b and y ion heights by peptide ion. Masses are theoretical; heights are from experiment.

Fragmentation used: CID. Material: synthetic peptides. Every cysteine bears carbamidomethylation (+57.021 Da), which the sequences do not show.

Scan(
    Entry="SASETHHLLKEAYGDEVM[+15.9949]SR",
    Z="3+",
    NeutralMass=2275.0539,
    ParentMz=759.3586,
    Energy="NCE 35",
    mass_to_charge=[246.108,262.151,307.132,319.152,375.151,375.662,376.666,405.177,409.186,432.204,476.199,486.708,488.746,508.255,522.227,552.793,613.258,617.315,637.297,650.796,652.833,734.365,750.317,752.324,763.880,809.346,820.389,832.409,863.401,884.910,900.939,934.445,951.462,972.409,976.485,1007.962,1015.984,1043.446,1051.478,1059.500,1095.018,1104.580,1172.489,1233.622,1300.584,1304.659,1413.668,1467.723,1526.752,1663.811],
    rel=[0.7,5.2,2.6,1.7,3.2,3.2,0.7,1.0,5.2,2.3,2.4,3.2,3.5,9.8,2.1,7.8,11.3,18.3,33.4,21.0,63.4,62.6,100.0,9.5,0.4,55.3,22.2,15.7,15.1,14.2,12.2,10.7,10.3,54.1,39.1,3.2,6.5,21.2,2.0,17.2,1.3,6.0,17.9,1.1,3.3,1.1,2.2,0.7,0.8,0.3],
    label=["b3","y2","b6^2","y5^2","b4","b7^2","y6^2","y7^2","y3","b8^2","b5","y8^2","b9^2","y4","y9^2","b10^2","b6","b11^2","y5","y11^2","b12^2","b13^2","b7","y6","y13^2","y7","b15^2","y14^2","b8","b16^2","y15^2","b17^2","y16^2","y8","b9","b18^2","y17^2","y9","b19^2","y18^2","y19^2","b10","y10","b11","y11","b12","y12","b13","y13","y14"]
)

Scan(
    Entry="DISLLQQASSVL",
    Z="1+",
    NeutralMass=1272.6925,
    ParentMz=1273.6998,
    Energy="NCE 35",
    mass_to_charge=[429.234,476.271,542.318,604.330,670.377,732.389,798.436,845.473,869.473,956.505,958.557,1043.537,1045.589,1142.605,1158.673],
    rel=[0.3,0.1,1.5,1.5,1.9,2.3,5.8,1.6,20.8,23.7,1.2,17.3,1.9,100.0,0.4],
    label=["b4","y5","b5","y6","b6","y7","b7","y8","b8","b9","y9","b10","y10","b11","y11"]
)

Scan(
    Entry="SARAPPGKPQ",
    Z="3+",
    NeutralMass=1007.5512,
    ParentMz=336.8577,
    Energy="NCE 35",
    mass_to_charge=[147.076,158.092,159.076,186.616,193.611,215.126,242.137,244.129,263.653,290.664,312.179,315.178,319.174,347.698,372.224,383.222,386.215,425.748,429.246,431.748,461.267,483.267,526.298,623.351,637.342,694.388],
    rel=[0.2,0.3,1.0,0.1,3.0,0.1,100.0,1.7,5.8,24.0,16.4,1.5,1.5,0.5,0.9,0.4,21.7,8.8,29.4,1.1,2.7,3.7,54.6,0.3,0.1,0.1],
    label=["y1","b3^2","b2","y3^2","b4^2","y4^2","b5^2","y2","y5^2","b6^2","y6^2","b3","b7^2","y7^2","y3","b8^2","b4","y8^2","y4","b9^2","y9^2","b5","y5","y6","b7","y7"]
)

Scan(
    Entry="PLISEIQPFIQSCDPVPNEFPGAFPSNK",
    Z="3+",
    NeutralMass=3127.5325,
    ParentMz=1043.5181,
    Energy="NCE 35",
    mass_to_charge=[296.658,324.228,332.177,348.188,409.214,411.260,445.241,482.748,540.303,547.269,592.309,604.291,652.817,653.387,663.346,702.351,720.367,750.878,781.445,808.391,817.420,878.498,888.406,931.923,964.489,995.952,1025.567,1052.494,1093.531,1126.028,1138.651,1174.554,1207.574,1238.584,1266.709,1295.126,1304.627,1353.741,1359.647,1403.163,1403.695,1459.705,1500.748,1513.772,1615.775,1628.799,1725.852,1775.806,1824.920,1862.838],
    rel=[0.4,2.3,0.5,2.0,1.0,2.5,27.9,2.6,6.0,1.7,21.0,1.8,31.6,44.3,2.9,3.2,5.5,9.4,52.3,3.6,53.0,3.7,3.2,10.7,18.3,51.1,36.7,1.5,3.4,2.9,33.8,100.0,4.2,20.2,15.5,2.6,40.8,6.1,4.0,4.3,8.1,2.9,6.1,6.7,2.5,6.6,0.2,0.4,33.4,1.3],
    label=["y5^2","b3","y6^2","y3","y8^2","b4","y4","y9^2","b5","y10^2","y5","y11^2","y12^2","b6","y6","y13^2","y7","y14^2","b7","y15^2","y8","b8","y16^2","y17^2","y9","y18^2","b9","y19^2","y10","y20^2","b10","y21^2","y11","y22^2","b11","y23^2","y12","b12","y24^2","y25^2","y13","y26^2","y14","b13","y15","b14","b15","y16","b16","y17"]
)

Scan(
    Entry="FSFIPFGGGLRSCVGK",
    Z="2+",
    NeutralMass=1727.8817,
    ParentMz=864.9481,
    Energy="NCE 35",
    mass_to_charge=[303.203,382.176,463.233,467.250,495.260,495.761,550.265,569.295,590.319,592.313,617.822,674.364,706.366,739.381,747.898,763.385,791.414,796.403,819.451,853.424,876.472,910.446,933.493,990.515,1023.530,1137.583,1179.631,1234.636,1266.663,1347.720,1426.694,1525.762,1581.821,1582.783],
    rel=[4.2,7.9,3.5,8.3,6.3,6.3,6.5,6.7,3.7,2.7,58.9,16.2,6.5,6.7,20.3,6.0,11.2,7.6,21.7,35.9,3.7,3.5,9.2,17.8,10.7,9.0,5.8,100.0,4.2,3.0,1.9,4.6,6.8,7.5],
    label=["y3","b3","y4","y9^2","b4","y10^2","y5","y11^2","b11^2","b5","y12^2","y13^2","y6","b6","y14^2","b14^2","y15^2","b7","y7","b8","y8","b9","y9","y10","b10","y11","b11","y12","b12","y13","b13","b14","y15","b15"]
)

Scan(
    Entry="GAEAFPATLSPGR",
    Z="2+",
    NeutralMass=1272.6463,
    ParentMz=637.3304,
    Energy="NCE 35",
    mass_to_charge=[232.140,258.108,329.146,329.193,351.201,399.727,416.225,473.261,476.214,508.780,529.309,573.267,573.301,608.820,630.357,644.304,701.394,745.352,798.447,858.436,945.468,945.515,1016.552,1042.520,1099.542,1145.595],
    rel=[0.2,1.5,15.2,15.2,0.1,1.4,22.3,3.9,40.7,0.6,4.1,5.3,5.3,0.6,2.9,0.5,2.5,3.1,100.0,17.1,24.0,24.0,3.5,0.2,0.3,0.1],
    label=["y2","b3","b4","y3","y7^2","y8^2","y4","y9^2","b5","y10^2","y5","b6","y11^2","y12^2","y6","b7","y7","b8","y8","b9","b10","y9","y10","b11","b12","y11"]
)